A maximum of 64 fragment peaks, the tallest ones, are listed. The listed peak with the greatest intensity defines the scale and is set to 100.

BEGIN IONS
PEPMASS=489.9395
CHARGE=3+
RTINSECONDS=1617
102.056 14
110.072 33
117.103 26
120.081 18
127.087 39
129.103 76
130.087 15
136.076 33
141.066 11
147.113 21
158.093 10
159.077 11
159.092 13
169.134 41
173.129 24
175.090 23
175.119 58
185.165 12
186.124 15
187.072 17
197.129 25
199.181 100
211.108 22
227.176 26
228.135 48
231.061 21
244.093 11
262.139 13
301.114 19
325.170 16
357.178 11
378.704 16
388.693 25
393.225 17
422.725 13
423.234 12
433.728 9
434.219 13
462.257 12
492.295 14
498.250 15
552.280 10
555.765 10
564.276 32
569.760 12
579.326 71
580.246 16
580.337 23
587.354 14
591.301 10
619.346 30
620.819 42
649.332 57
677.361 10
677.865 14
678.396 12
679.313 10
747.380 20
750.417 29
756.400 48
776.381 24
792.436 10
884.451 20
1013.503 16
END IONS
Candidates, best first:
1. IKPVEGPGVESLDK	90%
2. IILNEQHETTIR with an M+1 precursor	5%
Calculated mass: 1466.7981 Da
Matched intensity: 14%
Bond coverage: 7 of 13
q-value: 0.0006
Precursor neutral mass: 1466.797 Da
Order not fixed by the main ion series: K2-G6, G8-V9, S11-L12
Fragment annotation for the first candidate: imm(E) at 102.056; y1-H2O at 129.103; y1-NH3 at 130.087; y1 at 147.113; y2 at 262.139; y8 2+ at 422.725; y4 at 462.257; y5 at 591.301; y13 2+ at 677.865; y7 at 747.380

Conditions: Peptides were produced with trypsin as the protease. Which fragmentation method? HCD.